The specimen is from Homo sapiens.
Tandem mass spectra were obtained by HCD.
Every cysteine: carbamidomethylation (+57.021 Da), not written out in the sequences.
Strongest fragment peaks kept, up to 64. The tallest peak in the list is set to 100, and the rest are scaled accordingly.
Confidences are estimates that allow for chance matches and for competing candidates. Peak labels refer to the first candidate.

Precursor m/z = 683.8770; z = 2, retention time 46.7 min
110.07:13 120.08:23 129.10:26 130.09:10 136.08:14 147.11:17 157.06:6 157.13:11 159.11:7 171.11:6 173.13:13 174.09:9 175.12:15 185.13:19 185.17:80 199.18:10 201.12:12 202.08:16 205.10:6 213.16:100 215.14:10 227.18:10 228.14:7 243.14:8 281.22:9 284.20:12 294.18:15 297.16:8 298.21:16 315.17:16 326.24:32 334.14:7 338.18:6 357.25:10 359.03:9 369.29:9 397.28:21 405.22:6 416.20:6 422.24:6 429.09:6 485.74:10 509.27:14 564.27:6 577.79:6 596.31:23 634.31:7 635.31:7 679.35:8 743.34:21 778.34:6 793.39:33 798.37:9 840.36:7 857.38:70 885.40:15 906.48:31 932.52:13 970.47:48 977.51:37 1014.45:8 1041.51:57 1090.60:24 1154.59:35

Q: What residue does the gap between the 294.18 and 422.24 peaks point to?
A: The residue matching the gap of 128.06 is glutamine (Q), residue mass 128.06.

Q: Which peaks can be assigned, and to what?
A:
  213.16 b2
  185.17 a2
  857.38 y7
  1041.51 y9
  970.47 y8
  977.51 y9-CH4SO
  1154.59 y10
  793.39 y7-CH4SO
  326.24 b3
  906.48 y8-CH4SO
  129.10 y1-H2O
  1090.60 y10-CH4SO
  596.31 y5
  120.08 imm. F
  397.28 b4
  743.34 y6
  185.13 int(LA)
  147.11 y1
  298.21 int(LLA)
  294.18 y2
  509.27 y4
  157.13 int(LA-CO)
  199.18 int(LL-CO)
  227.18 int(LL)
  485.74 y8++
  130.09 y1-NH3
  369.29 a4
  679.35 y6-CH4SO
  840.36 y7-NH3
  228.14 int(LN)
  422.24 y3
  577.79 y10++
  405.22 y3-NH3

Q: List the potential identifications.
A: {"VLLALNM(ox)SSQFK": "99%"}